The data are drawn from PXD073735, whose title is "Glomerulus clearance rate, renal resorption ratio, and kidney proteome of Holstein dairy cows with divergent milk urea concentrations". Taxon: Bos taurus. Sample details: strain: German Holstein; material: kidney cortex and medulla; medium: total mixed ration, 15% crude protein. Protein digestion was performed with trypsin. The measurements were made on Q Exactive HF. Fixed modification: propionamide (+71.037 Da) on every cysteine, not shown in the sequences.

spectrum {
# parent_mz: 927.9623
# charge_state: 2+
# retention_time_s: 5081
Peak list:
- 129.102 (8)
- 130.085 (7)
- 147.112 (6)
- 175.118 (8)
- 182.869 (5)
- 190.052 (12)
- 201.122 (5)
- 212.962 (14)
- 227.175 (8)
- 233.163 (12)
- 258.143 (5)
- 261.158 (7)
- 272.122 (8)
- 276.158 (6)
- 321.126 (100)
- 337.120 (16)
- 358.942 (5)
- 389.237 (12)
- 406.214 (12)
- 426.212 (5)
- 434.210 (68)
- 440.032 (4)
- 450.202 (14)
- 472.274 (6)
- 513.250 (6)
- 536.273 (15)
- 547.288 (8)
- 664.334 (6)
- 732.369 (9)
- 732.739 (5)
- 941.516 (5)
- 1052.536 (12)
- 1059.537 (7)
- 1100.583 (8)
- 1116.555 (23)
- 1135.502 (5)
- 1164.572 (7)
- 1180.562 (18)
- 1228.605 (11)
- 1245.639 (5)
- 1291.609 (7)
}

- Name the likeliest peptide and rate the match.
  (+42.01)-MFLLQGAQM(+15.99)LQM(+15.99)LEK
Confidence: 99%
Other candidates: none

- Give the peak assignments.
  [(129.102, "y1-H2O"), (130.085, "y1-NH3"), (147.112, "y1"), (227.175, "internal-LL"), (233.163, "internal-FL-CO"), (258.143, "y2-H2O"), (261.158, "internal-FL"), (276.158, "y2"), (321.126, "b2"), (389.237, "y3"), (406.214, "a3"), (434.210, "b3"), (472.274, "y4-CH4SO"), (536.273, "y4"), (547.288, "b4"), (664.334, "y5"), (732.369, "b6"), (1180.562, "y10"), (1291.609, "y11-NH3")]